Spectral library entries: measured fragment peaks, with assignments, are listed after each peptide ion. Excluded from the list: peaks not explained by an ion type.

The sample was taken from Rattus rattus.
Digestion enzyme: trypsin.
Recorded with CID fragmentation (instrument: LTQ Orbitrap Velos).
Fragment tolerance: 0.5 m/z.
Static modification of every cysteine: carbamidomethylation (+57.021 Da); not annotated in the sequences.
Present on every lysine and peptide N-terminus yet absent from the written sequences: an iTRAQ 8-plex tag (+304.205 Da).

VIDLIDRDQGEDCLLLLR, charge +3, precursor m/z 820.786
1. {915.3, 100} y(15)++
2. {744.7, 64} y(12)++
3. {1029.4, 64} y(17)++
4. {787.6, 62} y(6)+
5. {632.5, 41} b(3)+
6. {404.4, 38} b(1)+
7. {973.7, 33} b(6)+
8. {788.6, 25} y(6)+ 13C
9. {972.8, 24} y(16)++
10. {974.7, 18} b(6)+ 13C
11. {837.5, 13} b(12)++
12. {902.6, 13} y(7)+
13. {623.1, 13} b(8)++
14. {1216.6, 11} y(10)+
15. {633.5, 11} b(3)+ 13C
16. {1088.7, 11} y(9)+
17. {858.7, 10} y(14)++ or b(5)+
18. {780.2, 9} b(11)++
19. {903.7, 7} y(7)+ 13C
20. {517.4, 7} b(2)+
Confidence: 99%

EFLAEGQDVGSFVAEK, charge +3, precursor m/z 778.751
1. {651.4, 100} y(3)+
2. {750.5, 54} y(4)+
3. {580.4, 54} y(2)+
4. {784.2, 48} b(12)-H2O++
5. {842.7, 36} b(13)++
6. {647.6, 33} b(9)++
7. {451.4, 31} y(1)+
8. {894.5, 27} b(5)+
9. {652.4, 25} y(3)+ 13C
10. {694.4, 25} b(3)+
11. {710.6, 23} b(11)-H2O++
12. {676.1, 21} b(10)++
13. {878.2, 20} b(14)++
14. {1293.6, 20} b(9)+
15. {598.0, 20} b(8)++
16. {1041.6, 18} y(7)+
17. {751.5, 17} y(4)+ 13C
18. {434.3, 16} b(1)+
19. {1194.6, 15} b(8)+
20. {1294.6, 14} b(9)+ 13C
21. {897.6, 13} y(5)+
22. {895.6, 11} b(5)+ 13C
23. {1079.6, 10} b(7)+
24. {1195.6, 10} b(8)+ 13C
25. {695.4, 9} b(3)+ 13C
26. {793.2, 8} b(12)++
27. {633.5, 8} y(3)-H2O+
28. {1042.6, 7} y(7)+ 13C
29. {833.7, 7} b(13)-H2O++
Confidence: 99%

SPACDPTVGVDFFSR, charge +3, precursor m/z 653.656
1. {827.5, 100} y(7)+
2. {835.6, 63} b(5)+
3. {671.4, 35} y(5)+
4. {562.8, 33} y(10)++
5. {770.5, 27} y(6)+
6. {392.3, 23} b(1)+
7. {560.4, 19} b(3)+
8. {409.3, 19} y(3)+
9. {556.3, 18} y(4)+
10. {828.3, 17} y(7)+ 13C
11. {595.4, 17} b(9)++
12. {672.5, 15} y(5)+ 13C
Confidence: 99%

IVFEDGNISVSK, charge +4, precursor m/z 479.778
1. {538.4, 100} y(2)+
2. {517.4, 60} b(2)+
3. {418.4, 53} b(1)+
4. {451.4, 32} y(1)+
5. {631.6, 31} b(9)-H2O++
6. {700.6, 31} y(10)++
7. {627.1, 22} y(9)++
8. {597.0, 20} b(8)++
9. {539.4, 17} y(2)+ 13C
10. {269.8, 14} y(2)++
11. {640.6, 14} b(9)++
12. {562.5, 13} y(8)++
13. {637.5, 11} y(3)+
14. {518.4, 11} b(2)+ 13C
15. {319.4, 10} y(3)++
16. {332.9, 10} b(3)++
17. {419.4, 9} b(1)+ 13C
18. {362.9, 8} y(4)++
19. {724.5, 8} y(4)+
20. {664.5, 7} b(3)+
21. {452.4, 6} y(1)+ 13C
22. {505.0, 5} y(7)++
Confidence: 99%